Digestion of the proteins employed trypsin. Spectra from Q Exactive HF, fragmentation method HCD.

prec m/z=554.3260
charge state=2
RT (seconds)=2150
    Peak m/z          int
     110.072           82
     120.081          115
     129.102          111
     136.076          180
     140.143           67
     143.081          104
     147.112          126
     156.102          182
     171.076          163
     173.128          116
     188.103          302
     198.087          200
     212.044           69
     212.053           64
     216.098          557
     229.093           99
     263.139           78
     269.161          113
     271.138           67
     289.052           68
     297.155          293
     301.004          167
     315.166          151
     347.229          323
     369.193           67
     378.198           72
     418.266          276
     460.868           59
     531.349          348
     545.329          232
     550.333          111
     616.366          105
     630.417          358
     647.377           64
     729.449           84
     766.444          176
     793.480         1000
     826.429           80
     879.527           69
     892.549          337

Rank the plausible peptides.
NTVYVLAK[+72.0211]K (fairly confident, 90%)

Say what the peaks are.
[(147.11, "y(1)"), (347.23, "y(2)"), (418.27, "y(3)"), (531.35, "y(4)"), (630.42, "y(5)"), (793.48, "y(6)"), (892.55, "y(7)"), (216.10, "b(2)"), (315.17, "b(3)"), (129.10, "y(1)-H2O"), (198.09, "b(2)-H2O"), (297.16, "b(3)-H2O"), (188.10, "a(2)"), (263.14, "internal-VY"), (136.08, "immonium Y")]

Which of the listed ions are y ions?
y1, y2, y3, y4, y5, y6 and y7.

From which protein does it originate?
Uricase (LOC113214317, A0A9C6X5Z4, Frankliniella occidentalis), residues 112 to 120 (other genes whose proteins hold it: 2).